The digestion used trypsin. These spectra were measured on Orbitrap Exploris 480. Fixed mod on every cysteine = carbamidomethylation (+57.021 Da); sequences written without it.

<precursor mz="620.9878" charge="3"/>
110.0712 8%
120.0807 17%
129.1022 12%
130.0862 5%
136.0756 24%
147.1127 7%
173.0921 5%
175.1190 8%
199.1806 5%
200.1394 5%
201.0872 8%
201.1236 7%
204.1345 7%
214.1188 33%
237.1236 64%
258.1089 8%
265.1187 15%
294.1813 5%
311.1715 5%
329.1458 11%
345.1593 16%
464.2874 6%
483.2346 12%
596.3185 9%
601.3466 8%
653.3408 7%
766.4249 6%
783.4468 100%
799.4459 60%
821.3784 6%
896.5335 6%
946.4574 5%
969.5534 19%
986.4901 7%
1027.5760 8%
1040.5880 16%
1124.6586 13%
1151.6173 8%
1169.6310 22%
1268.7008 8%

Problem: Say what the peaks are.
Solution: 147.1127 [y1 +K]; 204.1345 [y2 +G]; 464.2874 [y4 +FI]; 601.3466 [y5 +H]; 799.4459 [y7 +PT]; 969.5534 [y9 +GL]; 1040.5880 [y10 +A]; 1169.6310 [y11 +E]; 1268.7008 [y12 +V]; 265.1187 [b2 +TY]; 129.1022 [y1-H2O]; 130.0862 [y1-NH3]; 1151.6173 [y11-H2O]; 237.1236 [a2]; 173.0921 [internal-AE-CO]; 201.0872 [internal-AE]; 258.1089 [internal-EQ]; 329.1458 [internal-AEQ]; 483.2346 [internal-PTHF]; 596.3185 [internal-PTHFI]; 653.3408 [internal-PTHFIG]; 110.0712 [imm. H]; 120.0807 [imm. F]; 136.0756 [imm. Y]

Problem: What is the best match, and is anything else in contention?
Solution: TYAEQVEAGLPTHFIGK
Assignment confidence: confident

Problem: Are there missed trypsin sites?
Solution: No missed cleavages.

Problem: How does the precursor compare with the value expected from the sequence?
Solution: A theoretical m/z of 620.9879 puts the error at -0.1 ppm.

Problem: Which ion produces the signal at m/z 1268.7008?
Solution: Peak m/z 1268.7008 -> y12: the last 12 residues (VEAGLPTHFIGK), charge 1+.

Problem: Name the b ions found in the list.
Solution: b2.